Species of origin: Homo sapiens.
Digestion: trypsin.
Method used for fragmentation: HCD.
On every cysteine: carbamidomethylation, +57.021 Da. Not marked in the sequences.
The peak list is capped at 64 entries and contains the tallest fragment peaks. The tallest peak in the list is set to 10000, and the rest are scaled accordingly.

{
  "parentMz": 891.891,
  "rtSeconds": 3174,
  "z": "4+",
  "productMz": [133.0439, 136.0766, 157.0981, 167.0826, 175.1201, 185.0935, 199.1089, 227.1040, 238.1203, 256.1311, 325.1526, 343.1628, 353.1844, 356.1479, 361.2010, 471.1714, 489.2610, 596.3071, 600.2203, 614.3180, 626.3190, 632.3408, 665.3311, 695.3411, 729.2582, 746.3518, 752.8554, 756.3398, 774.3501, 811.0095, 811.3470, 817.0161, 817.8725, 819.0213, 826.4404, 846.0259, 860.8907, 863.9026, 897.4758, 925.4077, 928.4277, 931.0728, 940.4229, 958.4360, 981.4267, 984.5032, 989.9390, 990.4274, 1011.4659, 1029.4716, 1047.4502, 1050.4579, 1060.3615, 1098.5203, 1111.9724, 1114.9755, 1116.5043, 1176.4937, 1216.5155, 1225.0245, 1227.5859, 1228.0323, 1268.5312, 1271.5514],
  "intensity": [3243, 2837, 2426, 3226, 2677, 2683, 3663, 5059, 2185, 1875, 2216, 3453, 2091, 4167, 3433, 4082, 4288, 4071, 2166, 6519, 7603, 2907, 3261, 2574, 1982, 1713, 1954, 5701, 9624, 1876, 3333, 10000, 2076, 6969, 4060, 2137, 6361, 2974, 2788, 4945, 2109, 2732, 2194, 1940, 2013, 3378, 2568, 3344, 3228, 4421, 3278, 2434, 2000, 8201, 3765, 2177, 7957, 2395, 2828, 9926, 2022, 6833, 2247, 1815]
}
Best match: TGPTSGLCPSASPEEDEESEDYQNSASIHQWR
Match confidence: 98%
Formula: C147H218N42O60S
Theoretical neutral mass: 3563.5019 Da
Matched intensity: 74%
Protein: Linker for activation of T-cells family member 2 (LAT2, Q9GZY6)
Precursor neutral mass: 3563.535 Da
Order taken from the database: T1-P3, T4-L7, P9-S10, S19-E20, Y22-N24, S27-I28
Peak labels: immonium C(cam) at 133.0439 | immonium Y at 136.0766 | internal-PS-CO at 157.0981 | internal-PS-H2O at 167.0826 | y1 at 175.1201 | internal-PS at 185.0935 | internal-PT at 199.1089 | internal-PE at 227.1040 | b3-H2O at 238.1203 | b3 at 256.1311 | internal-GPTS at 343.1628 | internal-PEE at 356.1479 | y2 at 361.2010 | y3 at 489.2610 | b7-H2O at 596.3071 | internal-PEEDE at 600.2203 | b7 at 614.3180 | y4 at 626.3190 | y11²⁺ at 695.3411 | internal-PEEDEE at 729.2582 | a8 at 746.3518 | y12²⁺ at 752.8554 | b8-H2O at 756.3398 | b8 at 774.3501 | y20³⁺ at 817.0161 | y6 at 826.4404 | y21³⁺ at 846.0259 | y14²⁺ at 860.8907 | y7 at 897.4758 | y15²⁺ at 925.4077 | y24³⁺ at 931.0728 | b10-H2O at 940.4229 | b10 at 958.4360 | y16-NH3²⁺ at 981.4267 | y8 at 984.5032 | y16²⁺ at 989.9390 | b11-H2O at 1011.4659 | b11 at 1029.4716 | y17²⁺ at 1047.4502 | y18²⁺ at 1111.9724 | b12 at 1116.5043 | y19²⁺ at 1176.4937 | y20-NH3²⁺ at 1216.5155 | y20²⁺ at 1225.0245 | y21²⁺ at 1268.5312